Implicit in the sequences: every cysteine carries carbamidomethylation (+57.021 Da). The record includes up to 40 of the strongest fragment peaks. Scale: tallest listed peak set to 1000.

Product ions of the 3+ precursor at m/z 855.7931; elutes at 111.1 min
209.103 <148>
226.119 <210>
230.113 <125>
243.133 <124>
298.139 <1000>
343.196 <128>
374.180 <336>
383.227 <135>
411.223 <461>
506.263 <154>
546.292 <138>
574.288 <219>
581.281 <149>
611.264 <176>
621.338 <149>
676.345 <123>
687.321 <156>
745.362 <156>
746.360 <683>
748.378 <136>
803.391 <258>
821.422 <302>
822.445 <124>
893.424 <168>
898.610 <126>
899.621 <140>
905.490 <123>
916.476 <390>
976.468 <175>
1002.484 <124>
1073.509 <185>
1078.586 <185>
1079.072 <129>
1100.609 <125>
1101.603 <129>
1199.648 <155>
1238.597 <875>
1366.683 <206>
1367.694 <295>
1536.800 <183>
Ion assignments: 374.180 = y3 +HAF; 746.360 = y6 +PQF; 893.424 = y7 +F; 1238.597 = y10 +PTF; 1366.683 = y11 +K; 1536.800 = y13 +AV; 298.139 = b3 +PAE; 411.223 = b4 +L; 574.288 = b5 +Y; 803.391 = b7 +TQ; 916.476 = b8 +I; 1100.609 = b10 +IA; 1199.648 = b11 +V; 383.227 = a4; 546.292 = a5; 209.103 = internal HA; 226.119 = internal PQ; 230.113 = internal TQ; 243.133 = internal EL; 343.196 = internal TQI; 506.263 = internal LYTQ; 581.281 = internal PQFHA; 1101.603 = b10 M+1; 1367.694 = y11 M+1
Match: PAELYTQIIAVKPTFFPQFHAF
Confidence in the match: 99%
PTMs: none
Monoisotopic mass: 2564.3468 Da
Precursor mass error: +4.2 ppm
Share of listed intensity explained: 73%
Cleavages seen: 12 of 21
Protein match: SWI/SNF-related matrix-associated actin-dependent regulator of chromatin subfamily A-like protein 1 (SMARCAL1, Q9NZC9)
Taxon: Homo sapiens

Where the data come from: The sample is from Homo sapiens. The sample: strain: SNU175. MS/MS fragmentation: HCD.